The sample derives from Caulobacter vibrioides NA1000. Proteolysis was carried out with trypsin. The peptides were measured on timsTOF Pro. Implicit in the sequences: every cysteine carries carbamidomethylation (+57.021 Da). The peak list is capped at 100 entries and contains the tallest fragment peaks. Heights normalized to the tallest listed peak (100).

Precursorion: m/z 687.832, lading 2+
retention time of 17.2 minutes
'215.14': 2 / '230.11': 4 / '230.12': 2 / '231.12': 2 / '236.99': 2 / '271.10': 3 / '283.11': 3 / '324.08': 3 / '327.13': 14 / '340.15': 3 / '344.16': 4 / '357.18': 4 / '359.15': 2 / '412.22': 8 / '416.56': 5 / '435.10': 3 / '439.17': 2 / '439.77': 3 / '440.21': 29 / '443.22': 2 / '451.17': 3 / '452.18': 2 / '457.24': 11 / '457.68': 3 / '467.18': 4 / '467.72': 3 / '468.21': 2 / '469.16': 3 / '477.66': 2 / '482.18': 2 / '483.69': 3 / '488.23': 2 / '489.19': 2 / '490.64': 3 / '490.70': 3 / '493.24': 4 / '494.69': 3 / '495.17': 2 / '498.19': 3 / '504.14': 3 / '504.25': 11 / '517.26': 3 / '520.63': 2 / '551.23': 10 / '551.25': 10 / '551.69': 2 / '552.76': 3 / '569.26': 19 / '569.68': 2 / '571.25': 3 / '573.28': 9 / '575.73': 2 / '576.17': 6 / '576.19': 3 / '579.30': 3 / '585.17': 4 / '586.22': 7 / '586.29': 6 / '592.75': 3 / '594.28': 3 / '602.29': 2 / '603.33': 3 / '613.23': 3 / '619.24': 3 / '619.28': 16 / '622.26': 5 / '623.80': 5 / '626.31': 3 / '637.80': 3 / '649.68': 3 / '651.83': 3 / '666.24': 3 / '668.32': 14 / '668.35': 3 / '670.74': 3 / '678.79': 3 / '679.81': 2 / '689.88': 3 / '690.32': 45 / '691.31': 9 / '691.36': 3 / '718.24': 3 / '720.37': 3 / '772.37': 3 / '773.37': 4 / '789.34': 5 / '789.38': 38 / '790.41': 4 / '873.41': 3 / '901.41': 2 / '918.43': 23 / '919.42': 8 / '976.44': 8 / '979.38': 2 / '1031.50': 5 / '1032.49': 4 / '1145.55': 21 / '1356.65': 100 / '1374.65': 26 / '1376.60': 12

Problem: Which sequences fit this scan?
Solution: QTNLEVADNSGAR
Posterior probability: 99%

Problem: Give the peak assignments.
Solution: [(230.12, "b2"), (327.13, "b3-NH3"), (344.16, "b3"), (357.18, "int(NLE)"), (440.21, "b4-NH3"), (457.24, "b4"), (504.25, "y5"), (569.26, "b5-NH3"), (573.28, "y11++"), (586.29, "b5"), (619.28, "y6"), (623.80, "y12++"), (668.32, "b6-NH3"), (690.32, "y7"), (772.37, "y8-NH3"), (789.38, "y8"), (901.41, "y9-NH3"), (918.43, "y9"), (1031.50, "y10"), (1145.55, "y11"), (1374.65, "precursor")]

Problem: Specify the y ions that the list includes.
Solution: y5, y6, y7, y8, y9, y10, y11 and y12.